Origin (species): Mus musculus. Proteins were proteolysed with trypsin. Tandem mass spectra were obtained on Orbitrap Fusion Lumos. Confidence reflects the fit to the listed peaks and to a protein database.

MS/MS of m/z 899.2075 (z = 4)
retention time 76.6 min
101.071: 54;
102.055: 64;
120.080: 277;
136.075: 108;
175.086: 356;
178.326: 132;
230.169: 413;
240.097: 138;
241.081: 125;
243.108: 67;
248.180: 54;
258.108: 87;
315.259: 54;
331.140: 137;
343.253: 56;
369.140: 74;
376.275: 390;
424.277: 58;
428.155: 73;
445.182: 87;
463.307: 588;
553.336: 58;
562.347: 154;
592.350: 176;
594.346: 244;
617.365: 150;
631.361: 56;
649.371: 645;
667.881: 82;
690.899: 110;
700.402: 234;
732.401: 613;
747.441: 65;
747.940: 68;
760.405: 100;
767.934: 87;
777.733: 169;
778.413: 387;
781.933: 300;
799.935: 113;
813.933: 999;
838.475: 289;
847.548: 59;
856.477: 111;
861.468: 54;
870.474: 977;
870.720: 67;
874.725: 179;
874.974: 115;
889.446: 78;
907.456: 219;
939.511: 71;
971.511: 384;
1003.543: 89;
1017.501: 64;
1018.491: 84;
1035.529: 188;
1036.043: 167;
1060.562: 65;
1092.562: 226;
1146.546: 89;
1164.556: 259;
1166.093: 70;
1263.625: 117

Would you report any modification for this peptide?
Yes, the peptide carries a TMT 6/10/11-plex tag on the N-terminus, oxidation on M2, a TMT 6/10/11-plex tag on K3, oxidation on W11 and a TMT 6/10/11-plex tag on K23.

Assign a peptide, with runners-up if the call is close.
{"[TMT6plex]-IM[Oxidation]K[TMT6plex]PQDFEYIW[Oxidation]QNFVEQEEGESK[TMT6plex]": "90%"}

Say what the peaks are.
imm. Q at 101.071, imm. E at 102.055, imm. F at 120.080, imm. Y at 136.075, intact tag at 230.169, int. EQ-H2O at 240.097, int. QN at 243.108, int. EQ at 258.108, a1 at 315.259, int. W[Oxidation]Q at 331.140, b1 at 343.253, y1 at 376.275, b3++ at 424.277, int. W[Oxidation]QN at 445.182, y2 at 463.307, y3 at 592.350, b6++ at 594.346, y4-H2O at 631.361, y4 at 649.371, b7++ at 667.881, b8++ at 732.401, y5-H2O at 760.405, y5 at 778.413, b9++ at 813.933, b3 at 847.548, b10-H2O++ at 861.468, b10++ at 870.474, y6-H2O at 889.446, y6 at 907.456, b11++ at 971.511, y7-H2O at 1017.501, y7-NH3 at 1018.491, b13++ at 1092.562, y8-H2O at 1146.546, y8 at 1164.556, b14++ at 1166.093, y9 at 1263.625

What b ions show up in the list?
b1, b3, b6, b7, b8, b9, b10, b11, b13 and b14.

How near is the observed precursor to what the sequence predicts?
Since the calculated m/z is 899.2074, the error works out to +0.1 ppm.